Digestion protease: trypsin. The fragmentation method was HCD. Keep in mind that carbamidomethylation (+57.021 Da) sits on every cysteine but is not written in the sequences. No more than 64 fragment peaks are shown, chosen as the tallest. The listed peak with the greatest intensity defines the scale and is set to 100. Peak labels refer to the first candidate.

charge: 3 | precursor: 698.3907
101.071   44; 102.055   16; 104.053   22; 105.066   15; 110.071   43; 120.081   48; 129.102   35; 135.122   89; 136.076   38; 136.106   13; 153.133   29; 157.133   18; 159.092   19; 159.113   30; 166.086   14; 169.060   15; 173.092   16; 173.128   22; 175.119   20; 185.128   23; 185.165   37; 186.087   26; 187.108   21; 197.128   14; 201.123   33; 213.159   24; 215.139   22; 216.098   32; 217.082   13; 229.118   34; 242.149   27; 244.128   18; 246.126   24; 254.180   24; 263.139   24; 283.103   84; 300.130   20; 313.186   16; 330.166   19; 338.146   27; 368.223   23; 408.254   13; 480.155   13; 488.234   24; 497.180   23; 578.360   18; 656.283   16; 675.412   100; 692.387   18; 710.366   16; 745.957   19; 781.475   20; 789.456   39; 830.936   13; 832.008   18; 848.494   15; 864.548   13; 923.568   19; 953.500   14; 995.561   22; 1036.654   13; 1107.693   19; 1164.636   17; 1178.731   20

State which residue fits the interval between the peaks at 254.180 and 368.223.
The residue matching the gap of 114.043 is asparagine (N), residue mass 114.043.

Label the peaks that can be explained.
153.133  y1
254.180  y2
368.223  y3
578.360  y5
675.412  y6
789.456  y7
923.568  y8
1036.654  y9
1107.693  y10
1178.731  y11
745.957  y14 2+
781.475  y15 2+
186.087  b2
300.130  b3
135.122  y1-H2O
136.106  y1-NH3
169.060  b2-NH3
283.103  b3-NH3
656.283  b7-H2O
101.071  a1
692.387  precursor-H2O 3+
244.128  internal-TAA
313.186  internal-ALQ
104.053  Imm-M

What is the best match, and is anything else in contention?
{"QGNMTAALQAALK(+6)NPPINTK(+6)": "confident, 99%"}

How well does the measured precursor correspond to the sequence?
Referenced to the computed m/z of 698.3907, the error is 0.0 ppm.

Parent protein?
Actin-related protein 2/3 complex subunit 5 (Arpc5, Q9CPW4), residues 48 to 67.